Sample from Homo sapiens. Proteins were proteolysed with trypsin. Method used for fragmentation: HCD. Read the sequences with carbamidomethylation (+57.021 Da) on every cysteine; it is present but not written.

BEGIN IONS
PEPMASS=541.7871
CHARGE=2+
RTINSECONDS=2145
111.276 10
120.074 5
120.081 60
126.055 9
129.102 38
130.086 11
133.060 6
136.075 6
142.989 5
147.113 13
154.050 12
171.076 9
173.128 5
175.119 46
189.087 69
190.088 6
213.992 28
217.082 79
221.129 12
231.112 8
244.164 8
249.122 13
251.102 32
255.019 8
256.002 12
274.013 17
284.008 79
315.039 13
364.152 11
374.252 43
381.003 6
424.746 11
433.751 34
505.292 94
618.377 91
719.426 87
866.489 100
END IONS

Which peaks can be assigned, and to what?
175.119 (y(1)); 374.252 (y(3)); 505.292 (y(4)); 618.377 (y(5)); 719.426 (y(6)); 866.489 (y(7)); 433.751 (y(7)(2+)); 217.082 (b(2)); 364.152 (b(3)); 424.746 (y(7)-18(2+)); 189.087 (a(2)); 221.129 (internal FT-28); 231.112 (internal FT-18); 249.122 (internal FT); 120.081 (immonium F)

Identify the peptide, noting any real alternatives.
SEFTLMAKR 99%

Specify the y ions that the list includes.
y1, y3, y4, y5, y6 and y7.

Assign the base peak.
The peak at m/z 866.489 belongs to y(7), i.e. the last 7 residues (FTLMAKR), charge 1+.